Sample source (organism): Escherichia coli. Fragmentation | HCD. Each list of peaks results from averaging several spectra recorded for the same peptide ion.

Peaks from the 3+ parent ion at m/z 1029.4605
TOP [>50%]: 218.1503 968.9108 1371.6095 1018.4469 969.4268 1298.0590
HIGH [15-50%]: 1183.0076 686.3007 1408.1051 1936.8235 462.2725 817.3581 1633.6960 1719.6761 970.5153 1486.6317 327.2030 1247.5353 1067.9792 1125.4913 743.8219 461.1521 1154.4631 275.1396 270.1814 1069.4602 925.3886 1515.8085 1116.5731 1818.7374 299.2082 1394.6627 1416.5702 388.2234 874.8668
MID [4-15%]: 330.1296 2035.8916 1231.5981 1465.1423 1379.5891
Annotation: [(218.1503, "y2 +AK"), (270.1814, "b3 +GVL"), (327.2030, "b4 +G"), (1371.6095, "y23-18(2+)"), (817.3581, "b8-18"), (299.2082, "a4"), (330.1296, "int. DDV"), (461.1521, "int. TEDD")]
Likeliest peptide: GVLGYTEDDVVSTDFNGEVC(cam)TS(hex)VFDAK
Conf.: 0.60
Could also be: n/a